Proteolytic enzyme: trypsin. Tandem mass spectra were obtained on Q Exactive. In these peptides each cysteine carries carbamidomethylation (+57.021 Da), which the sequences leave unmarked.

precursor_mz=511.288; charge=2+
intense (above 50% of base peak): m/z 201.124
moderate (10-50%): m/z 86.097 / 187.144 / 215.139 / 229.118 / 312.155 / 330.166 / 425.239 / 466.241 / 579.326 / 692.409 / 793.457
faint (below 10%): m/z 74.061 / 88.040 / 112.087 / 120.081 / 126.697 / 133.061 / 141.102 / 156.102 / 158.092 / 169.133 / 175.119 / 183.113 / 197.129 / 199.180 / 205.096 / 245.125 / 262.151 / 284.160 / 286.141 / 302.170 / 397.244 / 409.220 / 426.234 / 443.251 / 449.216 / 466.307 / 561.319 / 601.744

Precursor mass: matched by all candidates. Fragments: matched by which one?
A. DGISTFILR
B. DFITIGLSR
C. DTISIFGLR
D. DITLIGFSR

Answer: D, DITLIGFSR. For the b and y ions, the match counts are 2 for A, 2 for B, 3 for C and 10 for D.

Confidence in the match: 99%
Peak annotations: 201.124 [a2], 466.241 [y4], 579.326 [y5], 793.457 [y7], 312.155 [b3-H2O], 229.118 [b2], 86.097 [imm. L/I], 187.144 [internal IT-CO], 330.166 [b3], 692.409 [y6], 215.139 [internal IT], 425.239 [b4-H2O], 175.119 [y1], 409.220 [y3], 74.061 [imm. T], 88.040 [a1], 245.125 [y2-NH3], 443.251 [b4], 197.129 [internal IT-H2O], 449.216 [y4-NH3], 112.087 [imm. R-NH3], 262.151 [y2], 120.081 [imm. F], 302.170 [a3], 158.092 [y1-NH3], 561.319 [y5-H2O], 205.096 [internal GF]